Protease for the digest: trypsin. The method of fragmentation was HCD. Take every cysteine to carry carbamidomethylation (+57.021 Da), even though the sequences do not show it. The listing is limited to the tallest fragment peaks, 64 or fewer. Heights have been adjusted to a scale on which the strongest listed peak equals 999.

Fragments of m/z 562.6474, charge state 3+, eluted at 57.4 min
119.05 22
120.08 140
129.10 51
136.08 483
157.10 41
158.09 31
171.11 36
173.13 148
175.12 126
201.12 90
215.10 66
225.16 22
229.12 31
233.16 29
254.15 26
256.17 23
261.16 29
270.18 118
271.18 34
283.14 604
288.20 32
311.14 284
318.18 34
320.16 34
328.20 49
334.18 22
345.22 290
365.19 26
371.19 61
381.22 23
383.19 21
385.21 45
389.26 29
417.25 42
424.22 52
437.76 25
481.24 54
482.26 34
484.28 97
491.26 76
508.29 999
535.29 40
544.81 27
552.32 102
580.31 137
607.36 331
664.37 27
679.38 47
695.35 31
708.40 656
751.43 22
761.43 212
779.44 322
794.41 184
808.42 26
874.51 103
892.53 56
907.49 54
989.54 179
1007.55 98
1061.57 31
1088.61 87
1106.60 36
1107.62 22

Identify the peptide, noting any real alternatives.
YFLGVVDLATVYGLR 0.99

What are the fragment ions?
[(120.08, "imm. F"), (129.10, "internal GV-CO"), (136.08, "imm. Y"), (157.10, "internal GV"), (158.09, "y1-NH3"), (171.11, "internal LG"), (173.13, "internal TV-CO"), (175.12, "y1"), (201.12, "internal TV"), (215.10, "internal VD"), (229.12, "internal DL"), (233.16, "internal FL-CO"), (256.17, "internal GVV"), (261.16, "internal FL"), (270.18, "internal LGV"), (271.18, "y2-NH3"), (283.14, "a2"), (288.20, "y2"), (311.14, "b2"), (318.18, "internal FLG"), (320.16, "internal VYG"), (328.20, "y3-NH3"), (334.18, "internal YGL"), (345.22, "y3"), (371.19, "internal GVVD"), (381.22, "y7-H2O++"), (417.25, "internal FLGV"), (424.22, "b3"), (437.76, "y8-H2O++"), (481.24, "b4"), (491.26, "y4-NH3"), (508.29, "y4"), (544.81, "y10-H2O++"), (552.32, "a5"), (580.31, "b5"), (607.36, "y5"), (679.38, "b6"), (708.40, "y6"), (761.43, "y7-H2O"), (779.44, "y7"), (794.41, "b7"), (874.51, "y8-H2O"), (892.53, "y8"), (907.49, "b8"), (989.54, "y9-H2O"), (1007.55, "y9"), (1061.57, "b10-H2O"), (1088.61, "y10-H2O")]